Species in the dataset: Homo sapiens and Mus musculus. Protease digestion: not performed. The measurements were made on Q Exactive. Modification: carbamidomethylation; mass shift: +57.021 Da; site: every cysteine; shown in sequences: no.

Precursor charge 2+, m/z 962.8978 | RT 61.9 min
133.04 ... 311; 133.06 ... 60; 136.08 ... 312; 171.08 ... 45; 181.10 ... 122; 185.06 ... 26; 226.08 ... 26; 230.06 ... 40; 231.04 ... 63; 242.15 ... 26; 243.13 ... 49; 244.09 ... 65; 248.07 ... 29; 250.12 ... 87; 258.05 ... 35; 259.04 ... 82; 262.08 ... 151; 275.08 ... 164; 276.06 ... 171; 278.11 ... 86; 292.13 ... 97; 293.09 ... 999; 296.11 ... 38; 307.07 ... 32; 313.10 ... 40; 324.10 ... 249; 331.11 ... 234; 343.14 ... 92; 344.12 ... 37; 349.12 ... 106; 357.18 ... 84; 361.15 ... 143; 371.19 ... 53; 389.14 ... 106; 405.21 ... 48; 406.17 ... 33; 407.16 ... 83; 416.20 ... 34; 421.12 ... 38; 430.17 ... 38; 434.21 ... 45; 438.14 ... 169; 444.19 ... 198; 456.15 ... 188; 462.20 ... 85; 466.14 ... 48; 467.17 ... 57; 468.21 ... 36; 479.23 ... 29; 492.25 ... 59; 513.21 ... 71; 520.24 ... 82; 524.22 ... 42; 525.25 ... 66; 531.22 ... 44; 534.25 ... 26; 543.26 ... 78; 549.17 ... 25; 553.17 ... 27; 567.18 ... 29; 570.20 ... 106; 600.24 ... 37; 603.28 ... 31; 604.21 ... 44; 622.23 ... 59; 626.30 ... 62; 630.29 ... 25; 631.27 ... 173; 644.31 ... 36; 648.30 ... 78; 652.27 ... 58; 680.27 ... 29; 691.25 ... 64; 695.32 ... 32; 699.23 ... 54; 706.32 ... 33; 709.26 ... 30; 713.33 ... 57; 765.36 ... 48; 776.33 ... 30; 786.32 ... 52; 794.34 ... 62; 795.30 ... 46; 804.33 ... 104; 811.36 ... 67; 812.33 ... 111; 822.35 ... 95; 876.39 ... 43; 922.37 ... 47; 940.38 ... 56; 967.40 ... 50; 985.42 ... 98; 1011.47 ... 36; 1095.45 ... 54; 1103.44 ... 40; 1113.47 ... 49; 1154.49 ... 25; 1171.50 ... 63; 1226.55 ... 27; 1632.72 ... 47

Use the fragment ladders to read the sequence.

Since the precursor at m/z 962.8978 has charge 2+, its neutral mass is 1923.781 Da.

y series, C-terminal end first, starting from the mass of water plus a proton (19.018):
y1 133.06: +114.04 = N
y2 293.09: +160.03 = C(+57.02)
y3 456.15: +163.06 = Y
y4 570.20: +114.05 = N
y5 699.23: +129.03 = E
y6 812.33: +113.10 = L/I
y7 940.38: +128.05 = Q
y8 1103.44: +163.06 = Y
Going from the last y ion to the whole peptide (MH+): 821.35 = a gap that this step does not resolve

b series (read from the N-terminus; start 1.007, a proton):
b2 262.08: +261.07 = possibly C(+57.02) + T, or M(+15.99) + N
b3 349.12: +87.04 = S
b4 462.20: +113.08 = L/I
b5 622.23: +160.03 = C(+57.02)
b6 709.26: +87.03 = S
b7 822.35: +113.09 = L/I
b8 985.42: +163.07 = Y
b9 1113.47: +128.05 = Q
b10 1226.55: +113.08 = L/I

So far the sequence reads [gap 261.07]SLCSLYQLENYCN, with masses in place of the unread parts. Leu and Ile weigh the same, so both are written L.

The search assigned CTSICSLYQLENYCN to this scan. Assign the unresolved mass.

Gap 261.07 -> C(+57.02)T (261.078)
Peptide mass: 1923.780 Da (calculated).

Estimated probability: 99%
Fragment ions: 133.04: a(1), 133.06: y(1), 136.08: immonium Y, 226.08: internal-EN-H2O, 230.06: internal-CS-H2O, 242.15: internal-QL, 243.13: internal-LE, 244.09: internal-EN, 248.07: internal-CS, 250.12: internal-NY-CO, 262.08: b(2), 275.08: y(2)-H2O, 276.06: y(2)-NH3, 278.11: internal-NY, 292.13: internal-YQ, 293.09: y(2), 296.11: internal-YC-CO, 324.10: internal-YC, 331.11: b(3)-H2O, 343.14: internal-SIC-H2O, 349.12: b(3), 357.18: internal-LEN, 361.15: internal-SIC, 371.19: internal-QLE, 389.14: internal-ENY-H2O, 405.21: internal-LYQ, 407.16: internal-ENY, 434.21: a(4), 438.14: y(3)-H2O, 444.19: b(4)-H2O, 456.15: y(3), 462.20: b(4), 492.25: internal-SLYQ, 520.24: internal-LENY, 524.22: internal-CSLY, 534.25: internal-YQLE, 553.17: y(4)-NH3, 567.18: internal-ENYC, 570.20: y(4), 622.23: b(5), 691.25: b(6)-H2O, 699.23: y(5), 709.26: b(6), 795.30: y(6)-NH3, 804.33: b(7)-H2O, 812.33: y(6), 822.35: b(7), 922.37: y(7)-H2O, 940.38: y(7), 967.40: b(8)-H2O, 985.42: b(8), 1095.45: b(9)-H2O, 1103.44: y(8), 1113.47: b(9), 1226.55: b(10)